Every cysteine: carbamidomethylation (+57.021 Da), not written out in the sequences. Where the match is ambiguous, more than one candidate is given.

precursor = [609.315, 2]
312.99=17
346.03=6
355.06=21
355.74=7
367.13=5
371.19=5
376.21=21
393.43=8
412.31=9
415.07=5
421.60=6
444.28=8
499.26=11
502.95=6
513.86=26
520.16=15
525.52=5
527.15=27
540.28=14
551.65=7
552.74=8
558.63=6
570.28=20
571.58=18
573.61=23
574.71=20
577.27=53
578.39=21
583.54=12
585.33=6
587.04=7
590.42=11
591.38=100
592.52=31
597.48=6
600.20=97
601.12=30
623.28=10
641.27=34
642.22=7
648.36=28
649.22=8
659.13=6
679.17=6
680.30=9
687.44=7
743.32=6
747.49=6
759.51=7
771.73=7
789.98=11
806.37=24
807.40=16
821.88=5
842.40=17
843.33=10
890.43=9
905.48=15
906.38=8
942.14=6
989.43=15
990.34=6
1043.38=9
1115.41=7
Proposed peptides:
* AAAVVSAAGGSGGSR - near certain
Formula: C48H84N18O19
Calculated monoisotopic mass: 1216.6160 Da
Explained intensity: 44%
Cleavages seen: 8 of 14
Taxon: Ceratopteris richardii
Neutral mass: 1216.615 Da
Matched peaks:
312.99=17 [none]
346.03=6 [none]
355.06=21 [none]
355.74=7 [none]
367.13=5 [none]
371.19=5 [none]
376.21=21 [y4]
393.43=8 [none]
412.31=9 [b5]
415.07=5 [none]
421.60=6 [none]
444.28=8 [none]
499.26=11 [b6]
502.95=6 [none]
513.86=26 [none]
520.16=15 [y6]
525.52=5 [none]
527.15=27 [none]
540.28=14 [none]
551.65=7 [none]
552.74=8 [none]
558.63=6 [none]
570.28=20 [b7]
571.58=18 [none]
573.61=23 [none]
574.71=20 [none]
577.27=53 [y7]
578.39=21 [y7 M+1]
583.54=12 [none]
585.33=6 [none]
587.04=7 [none]
590.42=11 [none]
591.38=100 [none]
592.52=31 [none]
597.48=6 [none]
600.20=97 [precursor-H2O++]
601.12=30 [none]
623.28=10 [b8-H2O]
641.27=34 [b8]
642.22=7 [b8 M+1]
648.36=28 [y8]
649.22=8 [y8 M+1]
659.13=6 [none]
679.17=6 [none]
680.30=9 [b9-H2O]
687.44=7 [none]
743.32=6 [none]
747.49=6 [none]
759.51=7 [none]
771.73=7 [none]
789.98=11 [none]
806.37=24 [y10]
807.40=16 [y10 M+1]
821.88=5 [none]
842.40=17 [b11]
843.33=10 [b11 M+1]
890.43=9 [none]
905.48=15 [y11]
906.38=8 [y11 M+1]
942.14=6 [none]
989.43=15 [none]
990.34=6 [none]
1043.38=9 [b14]
1115.41=7 [none]

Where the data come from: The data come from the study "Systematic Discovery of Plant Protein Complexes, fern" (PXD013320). Source organism: Ceratopteris richardii. Experimental condition: run type: fraction series; material: frond extract; extract: native extract, size exclusion chromatography. Proteins were subjected to digestion with trypsin. Recorded on Orbitrap Fusion. Low-resolution MS/MS; allow 0.5 m/z on fragment masses.